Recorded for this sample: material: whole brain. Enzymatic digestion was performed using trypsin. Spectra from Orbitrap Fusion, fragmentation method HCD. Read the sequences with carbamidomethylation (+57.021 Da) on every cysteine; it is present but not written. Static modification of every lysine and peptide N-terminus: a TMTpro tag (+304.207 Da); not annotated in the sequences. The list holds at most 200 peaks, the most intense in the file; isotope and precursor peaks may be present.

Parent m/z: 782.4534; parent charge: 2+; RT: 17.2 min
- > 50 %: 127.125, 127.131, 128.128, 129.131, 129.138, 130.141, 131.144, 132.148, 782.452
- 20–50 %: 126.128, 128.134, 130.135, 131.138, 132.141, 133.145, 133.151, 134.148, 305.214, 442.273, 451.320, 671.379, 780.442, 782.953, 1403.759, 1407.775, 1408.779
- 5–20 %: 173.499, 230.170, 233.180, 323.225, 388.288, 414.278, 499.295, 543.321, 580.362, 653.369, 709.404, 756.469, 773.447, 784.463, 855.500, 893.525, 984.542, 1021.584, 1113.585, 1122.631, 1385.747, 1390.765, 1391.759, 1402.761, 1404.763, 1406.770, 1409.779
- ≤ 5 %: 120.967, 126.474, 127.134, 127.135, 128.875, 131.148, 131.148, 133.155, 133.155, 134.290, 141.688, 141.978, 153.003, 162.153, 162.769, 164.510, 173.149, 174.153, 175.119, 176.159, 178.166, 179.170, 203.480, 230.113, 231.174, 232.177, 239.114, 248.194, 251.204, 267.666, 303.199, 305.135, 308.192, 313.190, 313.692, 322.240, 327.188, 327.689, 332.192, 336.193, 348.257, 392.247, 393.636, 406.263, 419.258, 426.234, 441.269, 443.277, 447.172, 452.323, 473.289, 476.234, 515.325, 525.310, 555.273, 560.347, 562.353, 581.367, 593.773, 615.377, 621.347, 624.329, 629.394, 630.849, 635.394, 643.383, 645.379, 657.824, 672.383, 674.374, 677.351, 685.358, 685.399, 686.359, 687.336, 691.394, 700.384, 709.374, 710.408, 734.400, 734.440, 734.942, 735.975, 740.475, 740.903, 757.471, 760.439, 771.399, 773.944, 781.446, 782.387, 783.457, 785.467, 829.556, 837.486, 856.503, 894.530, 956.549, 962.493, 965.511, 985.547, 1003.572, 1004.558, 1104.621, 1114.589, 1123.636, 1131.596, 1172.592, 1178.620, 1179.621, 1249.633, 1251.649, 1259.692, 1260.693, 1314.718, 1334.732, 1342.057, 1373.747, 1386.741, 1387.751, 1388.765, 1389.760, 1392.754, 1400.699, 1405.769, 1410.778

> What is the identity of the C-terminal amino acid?
Lysine, symbol K.

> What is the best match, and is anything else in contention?
HTQLAEEK
Assignment confidence: 99%

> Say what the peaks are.
451.320 -> y1, 580.362 -> y2, 709.404 -> y3, 780.442 -> y4, 893.525 -> y5, 1021.584 -> y6, 1122.631 -> y7, 442.273 -> b1, 543.321 -> b2, 671.379 -> b3, 784.463 -> b4, 855.500 -> b5, 984.542 -> b6, 1113.585 -> b7, 562.353 -> y2-H2O, 691.394 -> y3-H2O, 1003.572 -> y6-H2O, 1004.558 -> y6-NH3, 1104.621 -> y7-H2O, 525.310 -> b2-H2O, 653.369 -> b3-H2O, 837.486 -> b5-H2O, 414.278 -> a1, 515.325 -> a2, 643.383 -> a3, 756.469 -> a4, 956.549 -> a6, 773.447 -> p-H2O++, 782.452 -> p++, 230.113 -> int(TQ), 305.214 -> cleaved tag, 126.128 -> reporter ion, 127.125 -> reporter ion, 127.131 -> reporter ion, 127.134 -> reporter ion, 127.135 -> reporter ion, 128.128 -> reporter ion, 128.134 -> reporter ion, 129.131 -> reporter ion, 129.138 -> reporter ion, 130.135 -> reporter ion, 130.141 -> reporter ion, 131.138 -> reporter ion, 131.144 -> reporter ion, 131.148 -> reporter ion, 131.148 -> reporter ion, 132.141 -> reporter ion, 132.148 -> reporter ion, 133.145 -> reporter ion, 133.151 -> reporter ion, 133.155 -> reporter ion, 133.155 -> reporter ion, 134.148 -> reporter ion, 443.277 -> b1 13C, 452.323 -> y1 13C, 581.367 -> y2 13C, 672.383 -> b3 13C, 710.408 -> y3 13C, 757.471 -> a4 13C, 773.944 -> p-H2O++ 13C, 781.446 -> y4 13C, 782.953 -> p++ 13C, 783.457 -> p++ 13C2, 785.467 -> b4 13C, 856.503 -> b5 13C, 894.530 -> y5 13C, 985.547 -> b6 13C, 1114.589 -> b7 13C, 1123.636 -> y7 13C

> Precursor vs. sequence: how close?
Against the calculated m/z of 782.4530, the error is +0.6 ppm.